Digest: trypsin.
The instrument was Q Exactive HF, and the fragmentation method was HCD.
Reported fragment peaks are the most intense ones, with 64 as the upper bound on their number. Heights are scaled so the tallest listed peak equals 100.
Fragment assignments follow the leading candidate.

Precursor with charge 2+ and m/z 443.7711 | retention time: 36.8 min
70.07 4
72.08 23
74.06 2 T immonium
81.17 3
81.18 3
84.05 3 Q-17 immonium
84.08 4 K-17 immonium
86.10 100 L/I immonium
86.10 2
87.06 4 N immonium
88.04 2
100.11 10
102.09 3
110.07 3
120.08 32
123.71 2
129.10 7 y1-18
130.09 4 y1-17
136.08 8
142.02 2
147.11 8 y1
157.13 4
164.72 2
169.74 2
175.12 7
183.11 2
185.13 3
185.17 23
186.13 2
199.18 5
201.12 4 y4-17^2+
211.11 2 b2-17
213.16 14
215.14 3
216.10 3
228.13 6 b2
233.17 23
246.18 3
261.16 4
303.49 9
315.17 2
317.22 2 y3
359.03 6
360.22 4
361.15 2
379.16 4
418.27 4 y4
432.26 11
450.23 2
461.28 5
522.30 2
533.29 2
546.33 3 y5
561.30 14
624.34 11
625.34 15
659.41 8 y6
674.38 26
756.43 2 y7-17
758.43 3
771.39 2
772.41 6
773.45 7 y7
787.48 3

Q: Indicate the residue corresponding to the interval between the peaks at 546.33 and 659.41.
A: Observed 113.08, residue mass 113.08, matched to leucine or isoleucine (L/I).

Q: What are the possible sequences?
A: INLQTGLK 0.95